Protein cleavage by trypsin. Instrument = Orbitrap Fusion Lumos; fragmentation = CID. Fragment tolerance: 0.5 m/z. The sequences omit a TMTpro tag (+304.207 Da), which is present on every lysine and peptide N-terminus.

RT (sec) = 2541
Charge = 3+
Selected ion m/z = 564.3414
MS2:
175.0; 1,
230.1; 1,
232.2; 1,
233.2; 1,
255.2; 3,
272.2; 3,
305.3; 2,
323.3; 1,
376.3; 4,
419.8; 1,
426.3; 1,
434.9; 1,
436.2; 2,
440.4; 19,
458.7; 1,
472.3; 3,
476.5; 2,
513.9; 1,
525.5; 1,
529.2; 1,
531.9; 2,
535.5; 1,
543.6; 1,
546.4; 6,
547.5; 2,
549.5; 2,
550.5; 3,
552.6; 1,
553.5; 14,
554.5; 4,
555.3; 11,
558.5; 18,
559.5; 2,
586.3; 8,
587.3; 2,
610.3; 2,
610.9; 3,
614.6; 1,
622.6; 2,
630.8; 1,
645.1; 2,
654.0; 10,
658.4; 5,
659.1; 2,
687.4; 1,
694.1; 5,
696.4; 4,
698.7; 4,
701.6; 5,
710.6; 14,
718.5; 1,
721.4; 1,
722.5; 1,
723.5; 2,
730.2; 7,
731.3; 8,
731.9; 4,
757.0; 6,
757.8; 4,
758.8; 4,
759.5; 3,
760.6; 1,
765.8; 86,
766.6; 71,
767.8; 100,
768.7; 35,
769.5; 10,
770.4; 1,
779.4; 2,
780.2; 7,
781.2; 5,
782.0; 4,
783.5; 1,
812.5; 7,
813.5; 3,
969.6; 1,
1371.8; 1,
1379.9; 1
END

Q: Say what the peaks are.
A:
m/z 272.2: y2
m/z 472.3: y4
m/z 586.3: y5
m/z 812.5: y7
m/z 658.4: y9^2+
m/z 376.3: b1
m/z 440.4: b3^2+
m/z 553.5: b5^2+
m/z 654.0: b7^2+
m/z 710.6: b8^2+
m/z 255.2: y2-NH3
m/z 701.6: b8-H2O^2+
m/z 558.5: p-H2O^3+
m/z 587.3: y5 13C
m/z 813.5: y7 13C

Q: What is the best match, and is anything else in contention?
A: AAKPENSIPR
Confidence in the match: 0.99
Competing matches: nothing close

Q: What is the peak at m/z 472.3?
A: That's y4 at m/z 472.3, in other words the last 4 residues (SIPR), charge 1+.

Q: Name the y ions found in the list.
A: y2, y4, y5, y7 and y9.

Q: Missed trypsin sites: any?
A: None.

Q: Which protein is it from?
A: Coiled-coil domain-containing protein 86 (Dmel\CG14210, Q9VWF8), residues 20 to 29.